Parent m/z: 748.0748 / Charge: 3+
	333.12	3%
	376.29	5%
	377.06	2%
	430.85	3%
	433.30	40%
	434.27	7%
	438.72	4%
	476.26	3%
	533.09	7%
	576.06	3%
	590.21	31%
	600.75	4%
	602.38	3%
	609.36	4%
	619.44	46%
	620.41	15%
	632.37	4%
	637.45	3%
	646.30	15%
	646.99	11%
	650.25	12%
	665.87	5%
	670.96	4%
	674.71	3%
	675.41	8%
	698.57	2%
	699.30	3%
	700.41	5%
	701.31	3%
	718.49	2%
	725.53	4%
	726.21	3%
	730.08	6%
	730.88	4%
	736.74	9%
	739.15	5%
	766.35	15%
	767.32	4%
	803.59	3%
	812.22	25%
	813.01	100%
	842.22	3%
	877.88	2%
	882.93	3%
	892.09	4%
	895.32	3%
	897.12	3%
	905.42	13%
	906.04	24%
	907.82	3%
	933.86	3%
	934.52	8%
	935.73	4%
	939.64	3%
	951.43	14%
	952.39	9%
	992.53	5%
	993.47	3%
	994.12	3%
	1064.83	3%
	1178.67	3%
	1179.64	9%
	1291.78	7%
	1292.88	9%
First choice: [TMT6plex]-SYGLVDQWIGQFWGK[TMT6plex], high
Molecular formula: C102[13C]8H158N22[15N]2O26 | Calculated monoisotopic mass: 2241.1988 Da | Bond coverage: 8 of 14 | From protein: Multidrug resistance-associated protein (PAPYR_10083, A0ABQ8U8I9)
Peak labels: 376.29: y1 | 433.30: y2 | 434.27: y2+i | 533.09: y7^2 | 590.21: b8^2 | 602.38: y3-NH3 | 619.44: y3 | 620.41: y3+i | 632.37: b4-H2O | 646.30: b9^2 | 650.25: b4 | 766.35: y4 | 767.32: y4+i | 812.22: b12^2 | 905.42: b13^2 | 951.43: y6 | 952.39: y6+i | 992.53: b7 | 993.47: b7+i | 1178.67: b8 | 1291.78: b9

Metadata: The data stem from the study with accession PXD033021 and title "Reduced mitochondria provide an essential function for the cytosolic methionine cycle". The sample under study is from Paratrimastix pyriformis. Conditions of this sample: material: cells; tmt channels: differential centrifugation subcellular fractions (LOPIT). enzyme=trypsin. Acquisition details: instrument Orbitrap Fusion, fragmentation CID. Fragment tolerance: 0.5 m/z.